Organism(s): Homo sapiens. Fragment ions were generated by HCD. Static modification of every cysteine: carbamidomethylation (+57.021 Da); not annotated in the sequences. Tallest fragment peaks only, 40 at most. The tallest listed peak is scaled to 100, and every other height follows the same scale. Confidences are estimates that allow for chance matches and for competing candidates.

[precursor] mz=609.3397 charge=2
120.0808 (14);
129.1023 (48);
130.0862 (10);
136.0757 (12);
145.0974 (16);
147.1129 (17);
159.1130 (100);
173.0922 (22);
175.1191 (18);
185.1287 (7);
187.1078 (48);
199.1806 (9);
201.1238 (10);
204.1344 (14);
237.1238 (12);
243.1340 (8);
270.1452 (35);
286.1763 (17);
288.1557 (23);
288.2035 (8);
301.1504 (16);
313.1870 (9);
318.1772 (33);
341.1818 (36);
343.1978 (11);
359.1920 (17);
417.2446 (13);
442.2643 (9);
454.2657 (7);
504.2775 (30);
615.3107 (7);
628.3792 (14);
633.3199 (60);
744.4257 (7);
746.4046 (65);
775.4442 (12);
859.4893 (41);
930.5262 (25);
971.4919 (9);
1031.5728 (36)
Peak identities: 129.1023 y1-H2O, 130.0862 y1-NH3, 145.0974 int TA-CO, 147.1129 y1, 159.1130 a2, 173.0922 int TA, 185.1287 int AL, 187.1078 b2, 201.1238 int VT, 204.1344 y2, 243.1340 int IE, 270.1452 b3-H2O, 286.1763 int TAL, 288.1557 b3, 301.1504 y3-NH3, 318.1772 y3, 341.1818 b4-H2O, 359.1920 b4, 417.2446 y4, 454.2657 b5-H2O, 504.2775 y5, 615.3107 y6-H2O, 633.3199 y6, 746.4046 y7, 859.4893 y8, 930.5262 y9, 1031.5728 y10
Candidate: SVTALIESVNGK (confidence 99%)
PTMs: none
Molecular formula: C52H92N14O19
Mass error: -1.2 ppm
Matched intensity: 84%
Backbone bonds with an ion: 10 of 11
Protein match: Calcium-activated chloride channel regulator 1 (CLCA1, A8K7I4)
Residues: 625-636
Protein's organism: Homo sapiens